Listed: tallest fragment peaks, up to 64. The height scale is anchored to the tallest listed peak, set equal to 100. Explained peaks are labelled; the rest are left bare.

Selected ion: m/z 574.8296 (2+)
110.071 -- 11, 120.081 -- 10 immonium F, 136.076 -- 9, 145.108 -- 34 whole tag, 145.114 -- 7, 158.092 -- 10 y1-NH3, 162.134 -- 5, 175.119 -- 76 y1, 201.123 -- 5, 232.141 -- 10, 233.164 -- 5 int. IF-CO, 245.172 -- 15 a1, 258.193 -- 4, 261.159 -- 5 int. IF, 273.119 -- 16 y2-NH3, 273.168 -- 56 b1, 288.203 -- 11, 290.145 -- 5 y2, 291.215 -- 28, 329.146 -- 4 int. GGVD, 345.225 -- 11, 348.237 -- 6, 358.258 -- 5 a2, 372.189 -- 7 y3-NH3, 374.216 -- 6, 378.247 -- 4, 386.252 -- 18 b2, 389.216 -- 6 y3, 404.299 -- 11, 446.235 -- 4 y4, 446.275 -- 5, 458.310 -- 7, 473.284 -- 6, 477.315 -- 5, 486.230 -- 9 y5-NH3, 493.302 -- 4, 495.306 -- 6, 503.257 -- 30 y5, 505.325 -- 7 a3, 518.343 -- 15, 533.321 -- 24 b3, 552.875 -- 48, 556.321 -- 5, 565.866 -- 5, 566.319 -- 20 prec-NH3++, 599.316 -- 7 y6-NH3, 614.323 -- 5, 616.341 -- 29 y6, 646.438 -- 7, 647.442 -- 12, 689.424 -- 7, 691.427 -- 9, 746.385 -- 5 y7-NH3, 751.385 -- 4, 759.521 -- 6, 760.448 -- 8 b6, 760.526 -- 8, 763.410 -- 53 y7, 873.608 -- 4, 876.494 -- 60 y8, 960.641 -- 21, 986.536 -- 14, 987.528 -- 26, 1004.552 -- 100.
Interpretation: [+144.1021]-QIFLGGVDR
Confidence: firm
Modifications: an iTRAQ 4-plex tag on the N-terminus | Molecular formula: C49[13C]3H85N14[15N]O14 | Monoisotopic mass: 1147.6471 Da | Precursor error: -2.2 ppm | Bond coverage: 8 of 8 | Protein: ADP/ATP translocase 1 (Slc25a4, P48962) | Residues the ladder does not order: none

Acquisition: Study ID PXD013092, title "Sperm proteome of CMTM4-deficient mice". The biological material was derived from Mus musculus. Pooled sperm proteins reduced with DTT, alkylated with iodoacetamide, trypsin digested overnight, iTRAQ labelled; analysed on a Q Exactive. The sample: material: sperm; itraq mix: Cmtm4 knockout and wild type. Proteins were cut into peptides with trypsin. Spectra from Q Exactive.